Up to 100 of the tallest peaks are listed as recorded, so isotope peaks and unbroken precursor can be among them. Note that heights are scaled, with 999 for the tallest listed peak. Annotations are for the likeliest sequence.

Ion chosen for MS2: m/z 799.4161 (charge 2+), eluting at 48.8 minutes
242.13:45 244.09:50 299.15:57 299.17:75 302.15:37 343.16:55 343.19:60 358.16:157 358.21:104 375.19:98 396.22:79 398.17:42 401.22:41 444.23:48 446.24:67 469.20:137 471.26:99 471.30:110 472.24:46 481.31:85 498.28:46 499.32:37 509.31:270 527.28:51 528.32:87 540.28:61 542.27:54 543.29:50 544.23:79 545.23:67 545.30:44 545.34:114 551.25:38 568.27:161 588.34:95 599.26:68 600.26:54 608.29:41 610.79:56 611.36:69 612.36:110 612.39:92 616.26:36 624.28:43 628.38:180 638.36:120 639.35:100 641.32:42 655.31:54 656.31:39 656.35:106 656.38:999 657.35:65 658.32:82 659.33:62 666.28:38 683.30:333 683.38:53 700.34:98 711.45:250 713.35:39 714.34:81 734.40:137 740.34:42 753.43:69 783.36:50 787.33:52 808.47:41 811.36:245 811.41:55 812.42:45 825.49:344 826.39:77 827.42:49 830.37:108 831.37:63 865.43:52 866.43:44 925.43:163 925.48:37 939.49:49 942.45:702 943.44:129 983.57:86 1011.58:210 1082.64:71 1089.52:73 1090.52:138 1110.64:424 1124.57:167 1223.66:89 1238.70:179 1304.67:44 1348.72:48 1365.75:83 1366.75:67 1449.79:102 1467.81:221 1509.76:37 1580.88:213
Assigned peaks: 375.19: y3 | 545.30: y5 | 942.45: y9 | 1089.52: y10 | 299.17: b3 | 396.22: b4 | 509.31: b5 | 656.38: b6 | 753.43: b7 | 939.49: b9 | 1124.57: b11 | 358.16: y3-17 | 527.28: y5-18 | 925.43: y9-17 | 481.31: a5 | 302.15: int. FPG | 343.16: int. VDQ | 358.21: int. PLF | 398.17: int. PGEN | 469.20: int. PGENA | 568.27: int. PGENAV
Peptide call: LGQPLFPGENAVDQL (confidence 0.99)
Mods: none | Error: +1.8 ppm | Explained intensity: 33% | Bonds covered: 9 of 14 | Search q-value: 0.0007 | Measured neutral mass: 1596.818 Da
Probable second peptide in the scan: ARVTALVNWVQQTL [z=2] - 588.34: y5 | 612.39: b6 | 711.45: b7 | 825.49: b8 | 1011.58: b9 | 1110.64: b10 | 1238.70: b11 | 1366.75: b12 | 1467.81: b13

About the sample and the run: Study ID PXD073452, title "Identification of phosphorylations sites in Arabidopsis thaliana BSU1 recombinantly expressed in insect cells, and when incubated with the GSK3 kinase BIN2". The sample under study is from Arabidopsis thaliana. Protein digestion was performed with chymotrypsin.